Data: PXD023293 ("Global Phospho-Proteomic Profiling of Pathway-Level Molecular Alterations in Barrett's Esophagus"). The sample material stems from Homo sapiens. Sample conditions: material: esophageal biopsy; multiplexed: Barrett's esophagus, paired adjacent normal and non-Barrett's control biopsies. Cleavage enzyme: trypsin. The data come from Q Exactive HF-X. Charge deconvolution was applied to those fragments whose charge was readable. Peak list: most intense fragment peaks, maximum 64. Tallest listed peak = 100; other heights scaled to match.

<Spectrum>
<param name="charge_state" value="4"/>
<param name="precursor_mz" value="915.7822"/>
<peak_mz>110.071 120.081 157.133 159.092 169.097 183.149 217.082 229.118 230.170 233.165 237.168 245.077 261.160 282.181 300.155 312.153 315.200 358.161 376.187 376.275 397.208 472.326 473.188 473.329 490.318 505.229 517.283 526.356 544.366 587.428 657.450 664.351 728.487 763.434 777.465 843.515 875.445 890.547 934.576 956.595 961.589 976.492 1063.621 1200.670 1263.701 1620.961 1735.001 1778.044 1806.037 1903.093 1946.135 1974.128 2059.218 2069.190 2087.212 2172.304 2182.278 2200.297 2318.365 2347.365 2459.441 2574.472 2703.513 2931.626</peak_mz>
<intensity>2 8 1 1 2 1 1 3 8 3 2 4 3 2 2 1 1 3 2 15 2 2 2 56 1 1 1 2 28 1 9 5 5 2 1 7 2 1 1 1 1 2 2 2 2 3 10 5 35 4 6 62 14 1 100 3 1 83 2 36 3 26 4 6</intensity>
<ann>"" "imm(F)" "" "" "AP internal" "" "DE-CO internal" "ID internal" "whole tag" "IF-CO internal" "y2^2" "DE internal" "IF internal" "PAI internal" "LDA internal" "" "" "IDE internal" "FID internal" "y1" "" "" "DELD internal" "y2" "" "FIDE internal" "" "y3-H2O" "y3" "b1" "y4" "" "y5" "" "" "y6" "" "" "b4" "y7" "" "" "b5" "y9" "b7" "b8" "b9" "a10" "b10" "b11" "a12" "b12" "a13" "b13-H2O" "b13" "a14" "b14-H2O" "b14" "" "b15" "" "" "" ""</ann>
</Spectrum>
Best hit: [+229.1629]-K[+229.1629]AFEEAEK[+229.1629]NAPAIIFIDELDAIAPK[+229.1629]
Confidence: very strong
Other candidates: none in contention
PTMs: a TMT 6/10/11-plex tag on the N-terminus, a TMT 6/10/11-plex tag on K1, a TMT 6/10/11-plex tag on K8 and a TMT 6/10/11-plex tag on K25; Calculated mass: 3659.0997 Da; Backbone bonds with an ion: 20 of 24; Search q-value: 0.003; Order not shown by the fragments: A2-E4, A6-E7, D17-E18